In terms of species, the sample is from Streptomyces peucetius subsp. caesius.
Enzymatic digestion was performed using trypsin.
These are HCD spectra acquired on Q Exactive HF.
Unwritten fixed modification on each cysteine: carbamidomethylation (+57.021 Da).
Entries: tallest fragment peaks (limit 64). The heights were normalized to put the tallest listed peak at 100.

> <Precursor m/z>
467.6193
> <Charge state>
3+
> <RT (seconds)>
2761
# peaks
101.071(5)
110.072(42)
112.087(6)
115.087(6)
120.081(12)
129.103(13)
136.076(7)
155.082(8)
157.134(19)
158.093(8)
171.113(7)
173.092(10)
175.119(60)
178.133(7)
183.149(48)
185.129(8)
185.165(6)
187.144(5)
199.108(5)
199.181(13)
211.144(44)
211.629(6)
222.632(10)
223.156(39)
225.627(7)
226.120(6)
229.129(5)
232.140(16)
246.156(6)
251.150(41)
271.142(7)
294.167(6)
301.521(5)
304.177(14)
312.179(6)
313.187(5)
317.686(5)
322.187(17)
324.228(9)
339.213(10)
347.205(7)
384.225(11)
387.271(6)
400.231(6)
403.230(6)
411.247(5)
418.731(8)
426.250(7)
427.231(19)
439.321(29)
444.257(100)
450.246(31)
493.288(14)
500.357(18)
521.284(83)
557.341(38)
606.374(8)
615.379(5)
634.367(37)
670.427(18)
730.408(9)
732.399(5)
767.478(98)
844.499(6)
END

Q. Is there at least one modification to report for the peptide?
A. No modifications to list.

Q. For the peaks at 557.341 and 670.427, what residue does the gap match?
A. The step is 113.086; leucine or isoleucine (L/I) has residue mass 113.084 and matches it.

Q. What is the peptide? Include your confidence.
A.
  HIAQALPLLPTAR - 99%

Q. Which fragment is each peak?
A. 175.119: y1 | 246.156: y2 | 347.205: y3 | 444.257: y4 | 222.632: y4++ | 557.341: y5 | 670.427: y6 | 767.478: y7 | 251.150: b2 | 322.187: b3 | 450.246: b4 | 225.627: b4++ | 521.284: b5 | 634.367: b6 | 317.686: b6++ | 844.499: b8 | 158.093: y1-NH3 | 229.129: y2-NH3 | 426.250: y4-H2O | 427.231: y4-NH3 | 304.177: b3-H2O | 223.156: a2 | 493.288: a5 | 606.374: a6 | 155.082: int TA-H2O | 157.134: int IA-CO | 171.113: int PT-CO | 173.092: int TA | 183.149: int LP-CO | 185.129: int IA | 199.108: int PT | 211.144: int LP | 271.142: int AQA | 313.187: int IAQ | 324.228: int LPL | 384.225: int IAQA | 101.071: imm(Q) | 110.072: imm(H) | 112.087: imm(R-NH3)

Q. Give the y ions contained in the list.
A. y1, y2, y3, y4, y5, y6 and y7.